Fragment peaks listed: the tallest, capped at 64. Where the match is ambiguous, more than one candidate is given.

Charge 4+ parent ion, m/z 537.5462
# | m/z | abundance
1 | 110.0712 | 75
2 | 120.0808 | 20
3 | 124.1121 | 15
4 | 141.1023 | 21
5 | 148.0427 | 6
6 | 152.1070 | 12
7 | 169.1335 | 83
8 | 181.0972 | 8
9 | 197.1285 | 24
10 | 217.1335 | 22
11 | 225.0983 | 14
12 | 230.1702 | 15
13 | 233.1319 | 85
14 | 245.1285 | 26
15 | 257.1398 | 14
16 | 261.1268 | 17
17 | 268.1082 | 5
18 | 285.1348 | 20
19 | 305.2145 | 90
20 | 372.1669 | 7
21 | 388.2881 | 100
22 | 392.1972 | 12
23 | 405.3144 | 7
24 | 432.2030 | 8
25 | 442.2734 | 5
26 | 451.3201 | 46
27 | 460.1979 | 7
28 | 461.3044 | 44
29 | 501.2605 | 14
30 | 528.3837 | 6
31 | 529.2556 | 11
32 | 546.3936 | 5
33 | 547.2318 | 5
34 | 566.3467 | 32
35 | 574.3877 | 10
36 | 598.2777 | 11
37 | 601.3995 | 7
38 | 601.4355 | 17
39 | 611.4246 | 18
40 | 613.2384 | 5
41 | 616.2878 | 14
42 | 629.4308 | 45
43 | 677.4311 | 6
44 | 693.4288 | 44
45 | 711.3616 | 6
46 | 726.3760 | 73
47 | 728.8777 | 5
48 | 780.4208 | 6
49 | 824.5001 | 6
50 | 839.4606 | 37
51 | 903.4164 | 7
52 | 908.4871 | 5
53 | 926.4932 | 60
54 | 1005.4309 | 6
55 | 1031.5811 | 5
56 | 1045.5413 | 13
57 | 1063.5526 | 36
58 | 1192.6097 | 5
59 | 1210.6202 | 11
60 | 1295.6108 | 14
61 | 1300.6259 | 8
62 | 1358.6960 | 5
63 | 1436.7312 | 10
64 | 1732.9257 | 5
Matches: {"M(+15.99)IK(+304.21)PFFHSLC(+57.02)DK(+304.21)": "high"}
Mods: oxidation on M1, a TMTpro tag on K3, carbamidomethylation on C10 and a TMTpro tag on K12
Elemental formula: C86[13C]14H157N19[15N]4O24S2
Calculated monoisotopic mass: 2146.1564 Da
Explained intensity: 65%
Bonds covered: 9 of 11
Residues the ladder does not order: M1-I2, P4-F5
Identified fragments: y1 at 451.32, y2 at 566.35, y3 at 726.38, y4 at 839.46, y5 at 926.49, y6 at 1063.55, y7 at 1210.62, b2 at 261.13, b3 at 693.43, y5-H2O at 908.49, y6-H2O at 1045.54, y7-H2O at 1192.61, y9-H2O at 1436.73, b2-CH4SO at 197.13, b3-CH4SO at 629.43, a2 at 233.13, internal PF-CO at 217.13, internal HS at 225.10, internal PF at 245.13, internal FH-CO at 257.14, internal FH at 285.13, internal FHS at 372.17, internal PFF at 392.20, internal FFH at 432.20, internal PFFH at 529.26, internal IK(+304.21) at 546.39, internal PFFHS at 616.29, internal K(+304.21)PF at 677.43, internal K(+304.21)PFF at 824.50, imm H at 110.07, imm F at 120.08, whole tag at 305.21

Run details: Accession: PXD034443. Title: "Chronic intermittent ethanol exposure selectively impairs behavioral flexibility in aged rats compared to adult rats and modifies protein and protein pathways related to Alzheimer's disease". The sample was sourced from Rattus norvegicus. Sample details: material: hippocampus; time: young adult (8 weeks old at start); tmt mix: ethanol gavage and water gavage rats; fraction: 13. The digest was prepared with trypsin. Note that the instrument was Q Exactive HF.